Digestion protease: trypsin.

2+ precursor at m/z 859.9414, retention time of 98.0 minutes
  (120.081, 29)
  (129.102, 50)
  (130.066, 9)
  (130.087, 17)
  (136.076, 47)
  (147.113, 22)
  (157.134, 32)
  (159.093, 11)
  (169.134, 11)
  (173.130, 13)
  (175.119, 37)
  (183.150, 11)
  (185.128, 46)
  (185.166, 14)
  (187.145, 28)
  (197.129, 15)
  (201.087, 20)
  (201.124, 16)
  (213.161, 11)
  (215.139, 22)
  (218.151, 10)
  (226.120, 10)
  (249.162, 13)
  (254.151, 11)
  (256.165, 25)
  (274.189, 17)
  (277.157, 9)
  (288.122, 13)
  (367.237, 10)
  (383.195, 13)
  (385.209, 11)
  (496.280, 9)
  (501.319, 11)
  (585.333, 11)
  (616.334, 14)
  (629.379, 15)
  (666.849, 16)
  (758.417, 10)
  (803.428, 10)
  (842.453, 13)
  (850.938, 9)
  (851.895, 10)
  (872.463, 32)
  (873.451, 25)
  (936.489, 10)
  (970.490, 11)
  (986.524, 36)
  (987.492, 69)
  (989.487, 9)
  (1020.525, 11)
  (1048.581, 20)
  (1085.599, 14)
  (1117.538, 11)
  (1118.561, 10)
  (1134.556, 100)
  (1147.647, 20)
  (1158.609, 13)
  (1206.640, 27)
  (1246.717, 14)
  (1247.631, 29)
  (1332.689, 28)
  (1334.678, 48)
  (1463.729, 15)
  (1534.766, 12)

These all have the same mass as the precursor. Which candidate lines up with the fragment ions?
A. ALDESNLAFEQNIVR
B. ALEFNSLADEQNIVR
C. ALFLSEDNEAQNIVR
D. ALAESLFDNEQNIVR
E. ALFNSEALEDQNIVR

ALAESLFDNEQNIVR, labeled D. b and y ions with a match: 7 for A, 8 for B, 6 for C, 16 for D and 8 for E.

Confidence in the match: near certain, 99%
Peaks accounted for: 1134.56 = y9 | 987.49 = y8 | 1334.68 = y11 | 185.13 = b2 | 175.12 = y1 | 157.13 = a2 | 872.46 = y7 | 120.08 = imm(F) | 1247.63 = y10 | 256.17 = b3 | 201.09 = internal AE | 274.19 = y2 | 201.12 = internal SL | 629.38 = y5 | 1463.73 = y12 | 185.17 = internal IV-CO | 288.12 = internal AES | 173.13 = internal SL-CO | 1534.77 = y13 | 213.16 = internal IV | 1117.54 = y9-NH3 | 501.32 = y4 | 585.33 = b6 | 385.21 = b4 | 758.42 = y6 | 850.94 = precursor-H2O 2+